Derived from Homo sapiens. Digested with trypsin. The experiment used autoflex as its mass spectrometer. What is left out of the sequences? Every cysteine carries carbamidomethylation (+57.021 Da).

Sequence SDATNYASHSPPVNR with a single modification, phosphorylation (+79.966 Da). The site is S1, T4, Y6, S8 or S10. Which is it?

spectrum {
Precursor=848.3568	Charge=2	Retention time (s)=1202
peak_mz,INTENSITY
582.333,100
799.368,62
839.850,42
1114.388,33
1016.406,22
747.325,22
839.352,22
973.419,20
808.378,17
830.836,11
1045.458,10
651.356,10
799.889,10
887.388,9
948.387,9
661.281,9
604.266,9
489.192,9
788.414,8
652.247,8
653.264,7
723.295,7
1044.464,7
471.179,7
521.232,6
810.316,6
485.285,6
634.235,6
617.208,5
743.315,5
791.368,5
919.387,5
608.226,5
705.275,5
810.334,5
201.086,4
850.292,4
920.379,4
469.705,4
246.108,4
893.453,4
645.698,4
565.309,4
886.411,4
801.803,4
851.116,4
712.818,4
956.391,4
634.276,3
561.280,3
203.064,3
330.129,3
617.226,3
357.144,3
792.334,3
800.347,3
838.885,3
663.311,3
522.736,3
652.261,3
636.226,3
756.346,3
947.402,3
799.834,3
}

It is S10, and not S8, that fits b8 at 810.334 and b9 at 947.402. A fit to b7 at 723.295, y8 at 973.419 and y9 at 1044.464 is obtained with S10 and not with Y6. Placement on S10 fits y10^2+ at 604.266, y11^2+ at 661.281 and y8 at 973.419; placement on T4 does not. The modification lies on S10, hence SDATNYASHS(ph)PPVNR.

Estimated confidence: firm
Identified fragments: 203.06 -> b2 | 246.11 -> a3 | 357.14 -> b4-H2O | 471.18 -> b5-H2O | 485.29 -> y4 | 489.19 -> b5 | 522.74 -> y9^2+ | 565.31 -> y5-NH3 | 582.33 -> y5 | 604.27 -> y10^2+ | 634.24 -> b6-H2O | 651.36 -> y6-H3PO4 | 652.26 -> b6 | 661.28 -> y11^2+ | 705.28 -> b7-H2O | 723.30 -> b7 | 747.33 -> y13^2+ | 788.41 -> y7-H3PO4 | 799.37 -> p-H3PO4^2+ | 810.33 -> b8 | 839.35 -> p-H2O^2+ | 839.85 -> p-NH3^2+ | 919.39 -> a9 | 947.40 -> b9 | 956.39 -> y8-NH3 | 973.42 -> y8 | 1016.41 -> b10-H3PO4 | 1044.46 -> y9 | 1114.39 -> b10